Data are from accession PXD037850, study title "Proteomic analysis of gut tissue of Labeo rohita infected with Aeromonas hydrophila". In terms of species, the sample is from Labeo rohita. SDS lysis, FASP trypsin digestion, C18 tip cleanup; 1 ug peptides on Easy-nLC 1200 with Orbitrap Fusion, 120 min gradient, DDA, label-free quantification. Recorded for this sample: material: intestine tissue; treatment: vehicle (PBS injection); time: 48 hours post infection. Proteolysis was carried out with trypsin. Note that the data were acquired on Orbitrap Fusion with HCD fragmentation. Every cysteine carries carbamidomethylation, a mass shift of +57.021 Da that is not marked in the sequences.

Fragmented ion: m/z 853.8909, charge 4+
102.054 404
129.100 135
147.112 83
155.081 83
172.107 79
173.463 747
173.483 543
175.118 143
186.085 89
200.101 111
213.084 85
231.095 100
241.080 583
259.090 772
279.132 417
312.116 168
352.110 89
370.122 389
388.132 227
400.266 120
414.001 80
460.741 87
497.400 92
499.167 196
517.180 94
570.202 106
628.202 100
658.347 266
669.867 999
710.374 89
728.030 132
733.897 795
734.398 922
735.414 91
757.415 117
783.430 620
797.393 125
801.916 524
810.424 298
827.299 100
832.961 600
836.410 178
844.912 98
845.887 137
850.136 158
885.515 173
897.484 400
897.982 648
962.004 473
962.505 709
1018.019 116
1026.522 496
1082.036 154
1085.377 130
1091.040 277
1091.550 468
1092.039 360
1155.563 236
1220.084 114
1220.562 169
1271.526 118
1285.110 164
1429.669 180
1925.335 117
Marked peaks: 102.054 imm(E) | 172.107 a_2 | 175.118 y_1 | 200.101 b_2 | 312.116 b_3-NH3 | 370.122 internal EEE-H2O | 388.132 internal EEE | 400.266 y_3 | 570.202 b_5-NH3 | 658.347 y_5 | 710.374 internal PREEVV | 733.897 y_12^2+ | 734.398 y_12^2+ isotope | 757.415 y_6 | 783.430 y_13^2+ | 827.299 b_7-H2O | 832.961 y_14^2+ | 897.484 y_15^2+ | 897.982 y_15^2+ isotope | 962.004 y_16^2+ | 962.505 y_16^2+ isotope | 1018.019 y_17-NH3^2+ | 1026.522 y_17^2+ | 1082.036 y_18-H2O^2+ | 1085.377 b_9-H2O | 1091.040 y_18^2+ | 1091.550 y_18^2+ isotope | 1155.563 y_19^2+ | 1220.084 y_20^2+
Possible identities:
- QAEEEEEEEEEEEEVVPREEVVVEEKPR - high
Modifications: none
Formula: C141H222N36O62
Calculated monoisotopic mass: 3411.5325 Da
Error: +0.6 ppm
Matched intensity: 53%
Backbone bonds with an ion: 14 of 27
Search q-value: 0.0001
From protein: Caldesmon (H4Q32_021866, A0ABQ8MRS7)
Position in protein: 161-188
Neutral mass: 3411.534 Da
Order taken from the database: Q1-A2, P17-V22, K26-P27